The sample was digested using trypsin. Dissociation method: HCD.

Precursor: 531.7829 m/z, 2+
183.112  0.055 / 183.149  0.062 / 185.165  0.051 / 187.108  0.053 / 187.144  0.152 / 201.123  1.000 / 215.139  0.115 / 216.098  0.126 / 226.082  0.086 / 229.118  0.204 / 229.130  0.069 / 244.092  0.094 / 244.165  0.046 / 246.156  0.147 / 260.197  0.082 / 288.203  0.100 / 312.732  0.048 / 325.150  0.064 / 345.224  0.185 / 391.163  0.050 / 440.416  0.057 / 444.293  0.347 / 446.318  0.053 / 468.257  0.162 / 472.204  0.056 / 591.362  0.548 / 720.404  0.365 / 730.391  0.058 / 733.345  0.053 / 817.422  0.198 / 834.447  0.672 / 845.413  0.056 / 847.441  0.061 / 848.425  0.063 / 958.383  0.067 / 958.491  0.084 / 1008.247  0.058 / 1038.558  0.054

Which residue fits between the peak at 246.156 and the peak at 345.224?
The spacing of 99.068 matches valine (V), whose residue mass is 99.068.

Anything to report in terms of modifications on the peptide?
No modifications to list.

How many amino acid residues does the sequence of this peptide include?
9 residues.

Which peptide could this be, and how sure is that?
  DLNEFVVAR (confident, 99%)

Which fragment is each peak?
m/z 201.123: a2+
m/z 834.447: y7+
m/z 591.362: y5+
m/z 720.404: y6+
m/z 444.293: y4+
m/z 229.118: b2+
m/z 345.224: y3+
m/z 246.156: y2+
m/z 216.098: NE-CO internal
m/z 244.092: NE internal
m/z 226.082: NE-H2O internal
m/z 229.130: y2-NH3+
m/z 325.150: b3-H2O+
m/z 472.204: b4+
m/z 391.163: NEF internal

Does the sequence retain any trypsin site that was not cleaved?
No.

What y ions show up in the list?
y2, y3, y4, y5, y6 and y7.

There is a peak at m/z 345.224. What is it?
At m/z 345.224: y3+, corresponding to the last 3 residues (VAR), charge 1+.

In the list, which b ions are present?
b2 and b4.